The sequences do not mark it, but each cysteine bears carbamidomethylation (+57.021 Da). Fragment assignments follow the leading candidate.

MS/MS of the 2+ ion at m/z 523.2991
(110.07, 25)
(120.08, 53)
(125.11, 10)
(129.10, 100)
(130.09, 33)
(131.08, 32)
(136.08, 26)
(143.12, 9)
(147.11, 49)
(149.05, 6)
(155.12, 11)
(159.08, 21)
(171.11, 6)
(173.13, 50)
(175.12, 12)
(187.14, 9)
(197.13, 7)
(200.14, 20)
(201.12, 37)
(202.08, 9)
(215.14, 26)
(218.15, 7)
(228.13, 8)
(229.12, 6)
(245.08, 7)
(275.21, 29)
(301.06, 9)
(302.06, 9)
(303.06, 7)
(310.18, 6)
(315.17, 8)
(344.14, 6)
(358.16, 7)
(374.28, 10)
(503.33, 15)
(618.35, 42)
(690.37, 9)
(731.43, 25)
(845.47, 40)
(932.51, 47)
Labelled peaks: y1 147.11, y2 275.21, y3 374.28, y5 618.35, y6 731.43, y7 845.47, y8 932.51, b2 201.12, b3 315.17, y1-18 129.10, y1-17 130.09, a2 173.13, internal NL-28 200.14, internal SN 202.08, internal NL 228.13, internal LD 229.12, internal DE 245.08, internal DEV 344.14, internal LDE 358.16
Rank 1: LSNLDEVKK
Reliability: firm, 99%
Could also be: nothing close
Modified residues: none; Molecular formula: C45H80N12O16; Theoretical neutral mass: 1044.5815 Da; Error: +2.0 ppm; Share of listed intensity explained: 63%; Bond coverage: 7 of 8; From protein: Programmed cell death 6-interacting protein (PDCD6IP, Q8WUM4); Taxon: Homo sapiens; Order taken from the database: D5-E6

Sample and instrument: Sample species: Homo sapiens. Fragmented using HCD.